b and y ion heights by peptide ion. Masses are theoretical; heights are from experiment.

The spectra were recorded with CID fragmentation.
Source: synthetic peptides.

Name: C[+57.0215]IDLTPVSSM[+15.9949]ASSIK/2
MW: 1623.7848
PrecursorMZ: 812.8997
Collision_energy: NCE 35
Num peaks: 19
274.1220 2 b(2)
389.1489 10 b(3)
434.2609 1 y(4)
502.2330 6 b(4)
562.2868 1 y(11)(2+)
603.2807 29 b(5)
652.3334 5 y(6)
739.3655 4 y(7)
799.4019 4 b(7)
826.3975 6 y(8)
886.4339 2 b(8)
973.4659 4 b(9)
1022.5187 100 y(10)
1123.5664 22 y(11)
1191.5385 1 b(11)
1236.6504 4 y(12)
1278.5704 1 b(12)
1351.6774 9 y(13)
1478.6865 2 b(14)

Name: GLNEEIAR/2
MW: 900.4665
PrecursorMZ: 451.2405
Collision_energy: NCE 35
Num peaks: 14
171.1128 24 b(2)
175.1190 13 y(1)
246.1561 29 y(2)
285.1557 8 b(3)
359.2401 26 y(3)
366.1878 100 y(6)(2+)
414.1983 17 b(4)
422.7298 6 y(7)(2+)
488.2827 39 y(4)
543.2409 13 b(5)
617.3253 34 y(5)
656.3250 16 b(6)
727.3621 12 b(7)
731.3682 84 y(6)

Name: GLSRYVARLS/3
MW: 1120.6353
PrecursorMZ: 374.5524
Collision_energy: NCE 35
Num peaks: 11
171.1128 9 b(2)
223.6397 1 y(4)(2+)
273.1739 2 y(5)(2+)
289.1583 2 b(5)(2+)
338.6925 19 b(6)(2+)
414.2459 1 b(4)
432.7561 2 y(7)(2+)
446.2722 34 y(4)
476.2722 100 y(8)(2+)
508.8036 1 b(9)(2+)
545.3406 2 y(5)

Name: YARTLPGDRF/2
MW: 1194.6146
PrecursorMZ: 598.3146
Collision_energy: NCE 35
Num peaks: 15
235.1077 2 b(2)
322.1874 52 y(2)
391.2088 10 b(3)
437.2143 2 y(3)
481.2643 6 y(8)(2+)
492.2565 9 b(4)
494.2358 5 y(4)
515.7751 58 b(9)(2+)
591.2885 23 y(5)
605.3406 20 b(5)
702.3933 2 b(6)
704.3726 12 y(6)
759.4148 4 b(7)
805.4203 27 y(7)
874.4418 100 b(8)